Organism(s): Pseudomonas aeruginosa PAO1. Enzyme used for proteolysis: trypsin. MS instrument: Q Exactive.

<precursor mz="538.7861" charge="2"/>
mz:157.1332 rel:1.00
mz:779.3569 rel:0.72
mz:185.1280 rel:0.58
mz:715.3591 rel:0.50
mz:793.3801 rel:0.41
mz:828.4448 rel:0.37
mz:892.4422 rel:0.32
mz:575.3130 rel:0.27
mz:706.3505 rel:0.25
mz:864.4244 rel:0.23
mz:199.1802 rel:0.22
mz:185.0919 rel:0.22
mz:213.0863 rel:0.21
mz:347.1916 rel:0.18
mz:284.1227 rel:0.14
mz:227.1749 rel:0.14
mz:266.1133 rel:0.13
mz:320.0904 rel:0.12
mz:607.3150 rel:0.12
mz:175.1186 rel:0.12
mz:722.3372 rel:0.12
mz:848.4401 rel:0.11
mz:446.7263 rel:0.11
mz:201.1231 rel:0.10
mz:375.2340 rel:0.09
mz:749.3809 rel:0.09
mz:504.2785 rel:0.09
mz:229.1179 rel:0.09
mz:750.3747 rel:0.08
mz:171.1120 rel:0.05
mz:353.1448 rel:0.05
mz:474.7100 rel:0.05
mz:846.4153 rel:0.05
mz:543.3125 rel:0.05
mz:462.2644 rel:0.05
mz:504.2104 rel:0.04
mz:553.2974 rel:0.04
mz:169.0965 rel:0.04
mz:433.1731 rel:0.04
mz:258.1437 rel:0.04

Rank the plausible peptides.
1) ALLGDM[Oxidation]LAEK (99%)

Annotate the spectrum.
ion	m/z
a2	157.1332
y7	779.3569
b2	185.1280
y7-CH4SO	715.3591
y8-CH4SO	828.4448
y8	892.4422
int LL-CO	199.1802
y3	347.1916
int LL	227.1749
int GDM[Oxidation]	320.0904
y5	607.3150
y6	722.3372
y8^2	446.7263
int LG	171.1120
y5-CH4SO	543.3125
b6-CH4SO	553.2974
int LGDM[Oxidation]	433.1731
y2-H2O	258.1437
Likely interfering peptide: DPASMAESIR, charge 2, m/z 538.76; its peaks: y1 175.1186, b2 213.0863, b3 284.1227, y3 375.2340, y4 504.2785, y5 575.3130, y6 706.3505, y7 793.3801, y8 864.4244